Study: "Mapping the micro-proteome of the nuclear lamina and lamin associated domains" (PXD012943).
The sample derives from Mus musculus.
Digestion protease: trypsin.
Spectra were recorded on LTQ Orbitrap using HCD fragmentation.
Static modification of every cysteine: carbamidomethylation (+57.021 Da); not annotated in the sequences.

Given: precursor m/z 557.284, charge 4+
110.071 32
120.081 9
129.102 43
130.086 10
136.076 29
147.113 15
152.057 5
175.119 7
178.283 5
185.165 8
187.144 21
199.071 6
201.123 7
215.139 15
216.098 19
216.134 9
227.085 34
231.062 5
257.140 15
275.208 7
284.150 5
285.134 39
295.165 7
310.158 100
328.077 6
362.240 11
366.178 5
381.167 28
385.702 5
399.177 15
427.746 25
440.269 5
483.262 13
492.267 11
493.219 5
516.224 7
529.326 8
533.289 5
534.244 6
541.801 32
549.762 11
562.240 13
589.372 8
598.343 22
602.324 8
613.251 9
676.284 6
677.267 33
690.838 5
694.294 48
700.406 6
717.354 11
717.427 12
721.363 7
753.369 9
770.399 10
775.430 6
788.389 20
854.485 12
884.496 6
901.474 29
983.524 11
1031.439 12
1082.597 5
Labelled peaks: 147.113 [y1]; 275.208 [y2]; 362.240 [y3]; 589.372 [y5]; 717.427 [y6]; 854.485 [y7]; 427.746 [y7^2]; 983.524 [y8]; 492.267 [y8^2]; 1082.597 [y9]; 541.801 [y9^2]; 598.343 [y10^2]; 775.430 [y11^2]; 285.134 [b2]; 399.177 [b3]; 562.240 [b4]; 677.267 [b5]; 1031.439 [b6]; 516.224 [b6^2]; 129.102 [y1-H2O]; 130.086 [y1-NH3]; 700.406 [y6-NH3]; 483.262 [y8-H2O^2]; 533.289 [y9-NH3^2]; 381.167 [b3-H2O]; 257.140 [a2]; 534.244 [a4]; 201.123 [int(LS)]; 216.134 [int(SK)]; 366.178 [int(VEH)]; 110.071 [Imm-H]; 120.081 [Imm-F]; 136.076 [Imm-Y]
Top hit: HFNYDK(bio)IVEHQNLSKK
Est. probability: 90%
Mods: biotinylation on K6
Molecular formula: C100H152N28O28S
Share of listed intensity explained: 54%
Bond coverage: 13 of 15
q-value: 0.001
Source protein: ESF1 homolog (Esf1, Q3V1V3)
Protein positions: 716-731
Taxon: Mus musculus